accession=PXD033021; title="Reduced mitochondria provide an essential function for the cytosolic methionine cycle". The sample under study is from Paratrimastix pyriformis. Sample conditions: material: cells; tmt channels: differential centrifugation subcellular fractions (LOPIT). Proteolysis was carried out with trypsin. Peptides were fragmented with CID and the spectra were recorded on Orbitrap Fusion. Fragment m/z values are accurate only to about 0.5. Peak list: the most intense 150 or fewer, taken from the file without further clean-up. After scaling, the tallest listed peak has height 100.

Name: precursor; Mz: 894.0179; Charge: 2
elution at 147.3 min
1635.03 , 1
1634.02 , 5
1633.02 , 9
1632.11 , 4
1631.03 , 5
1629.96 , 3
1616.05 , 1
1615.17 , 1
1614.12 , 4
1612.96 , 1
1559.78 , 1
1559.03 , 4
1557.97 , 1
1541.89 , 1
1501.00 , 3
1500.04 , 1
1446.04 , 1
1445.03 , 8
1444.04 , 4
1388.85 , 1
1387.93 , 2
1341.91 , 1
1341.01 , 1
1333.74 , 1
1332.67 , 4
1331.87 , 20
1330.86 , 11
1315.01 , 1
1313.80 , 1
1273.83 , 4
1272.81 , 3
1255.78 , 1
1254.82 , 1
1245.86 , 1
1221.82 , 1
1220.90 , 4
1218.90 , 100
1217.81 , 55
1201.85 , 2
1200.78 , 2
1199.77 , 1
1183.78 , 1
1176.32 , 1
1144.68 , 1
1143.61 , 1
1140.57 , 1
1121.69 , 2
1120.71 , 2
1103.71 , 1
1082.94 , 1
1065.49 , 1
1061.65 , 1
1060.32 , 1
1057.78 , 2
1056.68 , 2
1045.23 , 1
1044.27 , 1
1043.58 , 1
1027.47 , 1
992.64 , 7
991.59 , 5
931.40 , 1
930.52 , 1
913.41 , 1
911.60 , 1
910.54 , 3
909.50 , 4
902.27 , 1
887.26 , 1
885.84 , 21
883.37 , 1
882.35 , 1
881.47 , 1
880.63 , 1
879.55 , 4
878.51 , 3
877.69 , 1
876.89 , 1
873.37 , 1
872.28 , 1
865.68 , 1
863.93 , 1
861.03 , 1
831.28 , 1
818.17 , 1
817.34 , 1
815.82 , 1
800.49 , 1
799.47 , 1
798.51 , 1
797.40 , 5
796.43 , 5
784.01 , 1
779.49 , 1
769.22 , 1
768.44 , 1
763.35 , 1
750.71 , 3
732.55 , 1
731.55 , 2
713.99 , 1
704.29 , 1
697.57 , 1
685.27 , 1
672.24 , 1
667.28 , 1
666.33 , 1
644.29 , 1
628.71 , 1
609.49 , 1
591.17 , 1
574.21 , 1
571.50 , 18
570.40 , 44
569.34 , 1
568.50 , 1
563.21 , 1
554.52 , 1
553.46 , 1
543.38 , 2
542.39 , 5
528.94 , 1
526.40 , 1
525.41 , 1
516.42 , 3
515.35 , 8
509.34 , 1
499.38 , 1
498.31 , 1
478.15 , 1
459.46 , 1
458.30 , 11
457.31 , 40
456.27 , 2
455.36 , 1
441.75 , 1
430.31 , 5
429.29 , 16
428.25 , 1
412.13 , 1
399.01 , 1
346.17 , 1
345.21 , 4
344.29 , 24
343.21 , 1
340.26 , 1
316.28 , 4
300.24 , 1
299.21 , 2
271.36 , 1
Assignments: 316.28 [a1], 344.29 [b1], 429.29 [a2], 457.31 [b2], 458.30 [b2 13C], 515.35 [y4], 516.42 [y4 13C], 542.39 [a3], 570.40 [b3], 571.50 [b3 13C], 731.55 [y6], 732.55 [y6 13C], 796.43 [b5], 878.51 [y7], 885.84 [p-NH3 2+], 909.50 [b6], 991.59 [y8], 1217.81 [y10], 1272.81 [b9], 1330.86 [y11]
Best hit: (+229.16)-NIIPEIFSENIIR (high, 99%)
Elemental formula: C79[13C]4H136N19[15N]O23
Precursor mass error: +1.2 ppm
Intensity explained: 49%
Cleavages seen: 7 of 12
Protein: Palmitoyltransferase (PAPYR_4194, A0ABQ8UQ12)
Location: 483-495
Species: Paratrimastix pyriformis
Measured neutral mass: 1786.021 Da
Order taken from the database: P4-E5, S8-E9, N10-R13